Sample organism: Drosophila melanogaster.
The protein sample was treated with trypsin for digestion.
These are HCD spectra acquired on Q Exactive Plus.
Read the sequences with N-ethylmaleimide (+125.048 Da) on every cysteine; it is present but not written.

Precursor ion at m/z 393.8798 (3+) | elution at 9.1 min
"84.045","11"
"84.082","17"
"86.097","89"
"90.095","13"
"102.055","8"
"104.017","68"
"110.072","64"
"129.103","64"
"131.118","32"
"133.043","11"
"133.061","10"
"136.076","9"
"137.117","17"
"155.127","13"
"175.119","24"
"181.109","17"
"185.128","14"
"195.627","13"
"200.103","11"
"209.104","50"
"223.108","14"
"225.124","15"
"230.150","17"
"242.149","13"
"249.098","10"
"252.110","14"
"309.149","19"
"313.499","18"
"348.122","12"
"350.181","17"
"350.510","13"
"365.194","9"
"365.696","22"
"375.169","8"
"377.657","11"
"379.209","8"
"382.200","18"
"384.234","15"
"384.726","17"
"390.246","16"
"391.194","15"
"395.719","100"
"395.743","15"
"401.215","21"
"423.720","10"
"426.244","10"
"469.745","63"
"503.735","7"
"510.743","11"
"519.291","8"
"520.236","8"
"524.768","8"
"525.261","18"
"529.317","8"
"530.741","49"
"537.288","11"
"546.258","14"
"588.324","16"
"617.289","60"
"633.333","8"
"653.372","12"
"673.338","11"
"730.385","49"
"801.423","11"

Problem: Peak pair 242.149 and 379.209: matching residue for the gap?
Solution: The interval measures 137.060 and matches histidine (H), residue mass 137.059.

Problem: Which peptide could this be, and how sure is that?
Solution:
- LQHAPNESKR (99%)

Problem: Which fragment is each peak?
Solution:
86.10  Imm-L/I
110.07  Imm-H
469.75  y8^2
730.39  y6
175.12  y1
365.70  y6^2
401.22  y7^2
525.26  y9-NH3^2
313.50  y8^3
84.08  Imm-K-NH3
390.25  y3
225.12  b2-NH3
242.15  b2
195.63  y3^2
84.05  Imm-E-H2O
801.42  y7
102.06  Imm-E
379.21  b3
519.29  y4
524.77  y9-H2O^2
633.33  y5